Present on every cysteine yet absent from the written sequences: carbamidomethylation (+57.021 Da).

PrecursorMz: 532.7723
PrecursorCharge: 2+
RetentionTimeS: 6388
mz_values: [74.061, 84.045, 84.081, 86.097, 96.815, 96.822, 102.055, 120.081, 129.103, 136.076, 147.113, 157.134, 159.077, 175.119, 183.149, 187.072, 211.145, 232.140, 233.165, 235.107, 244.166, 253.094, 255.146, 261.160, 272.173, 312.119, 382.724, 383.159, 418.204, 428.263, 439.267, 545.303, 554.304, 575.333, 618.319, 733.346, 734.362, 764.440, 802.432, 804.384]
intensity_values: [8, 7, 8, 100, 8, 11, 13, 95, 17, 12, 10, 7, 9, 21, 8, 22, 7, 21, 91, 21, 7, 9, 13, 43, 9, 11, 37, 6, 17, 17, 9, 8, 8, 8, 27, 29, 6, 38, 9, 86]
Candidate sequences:
  FLADSIADGR | very strong, 99%
Modified residues: none
Formula: C46H73N13O16
Theoretical neutral mass: 1063.5298 Da
Error: +0.2 ppm
Residues whose order the peaks leave open: F1-L2, S5-I6, A7-D8
Explained peaks:
175.119,y1
232.140,y2
418.204,y4
618.319,y6
733.346,y7
804.384,y8
261.160,b2
233.165,a2
159.077,int AD-CO
187.072,int AD
86.097,imm. L/I
120.081,imm. F

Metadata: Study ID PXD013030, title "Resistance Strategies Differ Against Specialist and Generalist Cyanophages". Sample details: organism: Synechococcus; treatment: uninfected. The proteins were cleaved with trypsin. The fragmentation method was HCD, and the measurements were made on Q Exactive.